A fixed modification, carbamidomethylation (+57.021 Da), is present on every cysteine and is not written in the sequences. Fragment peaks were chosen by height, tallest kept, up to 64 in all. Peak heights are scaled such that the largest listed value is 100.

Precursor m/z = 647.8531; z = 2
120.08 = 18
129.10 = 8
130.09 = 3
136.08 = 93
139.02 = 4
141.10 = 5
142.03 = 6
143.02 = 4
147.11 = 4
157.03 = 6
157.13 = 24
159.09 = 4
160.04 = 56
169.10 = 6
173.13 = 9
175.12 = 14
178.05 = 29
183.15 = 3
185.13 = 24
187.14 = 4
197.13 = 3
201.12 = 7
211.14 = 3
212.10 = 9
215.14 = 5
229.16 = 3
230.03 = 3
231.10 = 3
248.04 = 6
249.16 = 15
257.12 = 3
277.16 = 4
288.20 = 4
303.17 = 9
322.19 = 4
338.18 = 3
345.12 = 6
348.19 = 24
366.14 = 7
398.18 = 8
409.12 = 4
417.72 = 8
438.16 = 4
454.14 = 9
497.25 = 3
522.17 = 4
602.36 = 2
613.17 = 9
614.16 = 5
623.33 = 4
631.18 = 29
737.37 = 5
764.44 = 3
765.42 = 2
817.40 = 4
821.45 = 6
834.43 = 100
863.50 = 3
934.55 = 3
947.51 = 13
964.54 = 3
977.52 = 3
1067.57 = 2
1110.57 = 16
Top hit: ALYIPNWVYR
Chance of being right: 0.99
Not ruled out: none in contention
Theoretical neutral mass: 1293.6870 Da; Intensity explained: 55%; Cleavages seen: 7 of 9; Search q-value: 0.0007; Neutral mass: 1293.692 Da; Stretches of unproven order: A1-L2, W7-V8
Fragment annotation: imm Y (136.08) | a2+ (157.13) | imm W (159.09) | y1+ (175.12) | int. IP-CO (183.15) | b2+ (185.13) | int. IP (211.14) | int. PN (212.10) | int. LY-CO (249.16) | int. LY (277.16) | y2+ (338.18) | b3+ (348.19) | int. PNW (398.18) | y6++ (417.72) | int. PNWV (497.25) | y4+ (623.33) | y5+ (737.37) | y6-NH3+ (817.40) | y6+ (834.43) | y7+ (947.51) | y8+ (1110.57)

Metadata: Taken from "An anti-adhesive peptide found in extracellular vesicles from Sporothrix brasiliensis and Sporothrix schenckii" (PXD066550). The material is from Sporothrix sp. Extracellular vesicles were isolated from two sporotrichosis agents, Sporothrix brasiliensis and Sporothrix schenckii, grown on solid medium, and their protein cargo was characterised by label-free proteomics to find shared and species-specific components. Three biological replicates per species were run, mostly in technical duplicate. Digestion: trypsin. Which instrument and fragmentation? Orbitrap Exploris 480 and HCD.